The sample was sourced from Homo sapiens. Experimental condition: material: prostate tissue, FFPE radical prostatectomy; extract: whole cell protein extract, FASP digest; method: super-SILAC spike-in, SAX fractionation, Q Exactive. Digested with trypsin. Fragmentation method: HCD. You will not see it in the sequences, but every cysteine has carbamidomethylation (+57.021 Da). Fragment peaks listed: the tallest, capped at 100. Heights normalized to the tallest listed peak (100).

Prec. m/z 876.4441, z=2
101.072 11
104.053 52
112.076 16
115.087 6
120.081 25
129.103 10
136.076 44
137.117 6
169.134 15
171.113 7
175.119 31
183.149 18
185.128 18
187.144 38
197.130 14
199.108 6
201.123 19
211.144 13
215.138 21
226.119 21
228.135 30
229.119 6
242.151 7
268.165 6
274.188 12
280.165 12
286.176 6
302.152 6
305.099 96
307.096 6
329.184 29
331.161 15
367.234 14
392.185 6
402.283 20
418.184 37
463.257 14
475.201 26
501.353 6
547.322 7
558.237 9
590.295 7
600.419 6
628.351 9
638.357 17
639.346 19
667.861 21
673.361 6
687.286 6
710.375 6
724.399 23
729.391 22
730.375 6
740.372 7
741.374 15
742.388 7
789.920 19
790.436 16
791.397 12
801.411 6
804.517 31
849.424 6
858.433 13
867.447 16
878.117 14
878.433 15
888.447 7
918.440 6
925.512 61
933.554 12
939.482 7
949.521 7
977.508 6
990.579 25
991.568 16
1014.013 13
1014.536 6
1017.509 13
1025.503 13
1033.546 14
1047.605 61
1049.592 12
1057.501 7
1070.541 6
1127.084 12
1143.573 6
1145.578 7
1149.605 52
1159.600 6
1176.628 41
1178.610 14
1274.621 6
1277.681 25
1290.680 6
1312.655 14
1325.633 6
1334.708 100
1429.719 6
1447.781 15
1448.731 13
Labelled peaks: 104.05 = imm M, 120.08 = imm F, 171.11 = int. LG, 175.12 = y1, 274.19 = y2, 302.15 = int. MLG, 305.10 = b2, 402.28 = y3, 418.18 = b3, 475.20 = b4, 501.35 = y4, 558.24 = b5-H2O, 600.42 = y5, 639.35 = y12 2+, 667.86 = y13 2+, 687.29 = b6-H2O, 724.40 = y14 2+, 789.92 = y15 2+, 804.52 = y7, 867.45 = precursor-H2O 2+, 933.55 = y8, 990.58 = y9, 1047.61 = y10, 1159.60 = y11-NH3, 1176.63 = y11, 1277.68 = y12, 1334.71 = y13, 1447.78 = y14
Best hit: [+42.0106]-MMLGTEGGEGFVVKVR
Confidence: 99%
Modifications: acetylation on the N-terminus; Chemical formula: C76H126N20O23S2; Precursor mass error: -0.6 ppm; Intensity explained: 44%; Backbone bonds with an ion: 14 of 15; Protein match: Heterogeneous nuclear ribonucleoprotein H (HNRNPH1, P31943); Protein positions: 1-16; Organism: Homo sapiens; Neutral mass: 1750.874 Da; Stretches of unproven order: G10-F11